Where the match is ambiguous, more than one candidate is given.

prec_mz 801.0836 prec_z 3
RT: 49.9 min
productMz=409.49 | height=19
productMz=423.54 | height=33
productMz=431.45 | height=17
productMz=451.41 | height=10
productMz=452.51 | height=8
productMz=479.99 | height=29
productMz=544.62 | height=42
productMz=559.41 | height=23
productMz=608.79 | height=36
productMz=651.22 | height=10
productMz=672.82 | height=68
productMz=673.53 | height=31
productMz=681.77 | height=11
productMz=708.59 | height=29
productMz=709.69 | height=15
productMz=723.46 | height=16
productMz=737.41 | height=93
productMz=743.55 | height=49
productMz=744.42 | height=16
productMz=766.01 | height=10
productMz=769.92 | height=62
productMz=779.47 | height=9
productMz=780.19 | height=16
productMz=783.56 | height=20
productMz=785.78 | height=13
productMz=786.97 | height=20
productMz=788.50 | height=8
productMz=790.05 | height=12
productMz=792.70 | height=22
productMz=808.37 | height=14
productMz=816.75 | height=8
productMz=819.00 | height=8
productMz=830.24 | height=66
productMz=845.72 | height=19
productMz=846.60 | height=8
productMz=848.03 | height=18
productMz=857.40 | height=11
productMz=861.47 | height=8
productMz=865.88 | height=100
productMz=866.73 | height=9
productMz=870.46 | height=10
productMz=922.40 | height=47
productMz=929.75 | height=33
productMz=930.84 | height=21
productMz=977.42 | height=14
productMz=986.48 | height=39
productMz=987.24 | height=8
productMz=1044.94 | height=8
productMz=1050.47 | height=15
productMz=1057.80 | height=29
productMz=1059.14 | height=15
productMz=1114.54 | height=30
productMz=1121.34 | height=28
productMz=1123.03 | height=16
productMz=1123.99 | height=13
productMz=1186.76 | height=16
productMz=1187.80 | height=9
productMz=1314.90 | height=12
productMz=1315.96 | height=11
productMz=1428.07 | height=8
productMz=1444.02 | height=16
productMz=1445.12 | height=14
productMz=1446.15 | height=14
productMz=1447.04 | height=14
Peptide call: [TMTpro]-FQQHLEQEQWALQQQR, 0.99
Modifications: a TMTpro tag on the N-terminus; Molecular formula: C100[13C]7H162N30[15N]2O31; Calculated mass: 2400.2259 Da; Backbone bonds with an ion: 13 of 15; Species: Homo sapiens
Interpreted peaks:
b4^2+: 423.54
y3: 431.45
b5^2+: 479.99
b6^2+: 544.62
y4: 559.41
b7^2+: 608.79
b8^2+ or y5: 672.82
b3: 708.59
b3 13C: 709.69
y6: 743.55
y6 13C: 744.42
b10^2+: 830.24
b4: 845.72
b4 13C: 846.60
b11^2+: 865.88
b12^2+: 922.40
y7: 929.75
y7 13C: 930.84
b13-H2O^2+: 977.42
b13^2+: 986.48
b14^2+: 1050.47
y8: 1057.80
b15^2+: 1114.54
y9: 1186.76
y9 13C: 1187.80
y10: 1314.90
y10 13C: 1315.96
y11: 1444.02
y11 13C: 1445.12

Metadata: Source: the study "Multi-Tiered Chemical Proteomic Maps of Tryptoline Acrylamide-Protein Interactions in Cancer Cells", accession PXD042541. Sample: Homo sapiens. Protein cleavage by trypsin. The fragmentation method was CID. The fragment scans are low resolution (about ±0.5 m/z).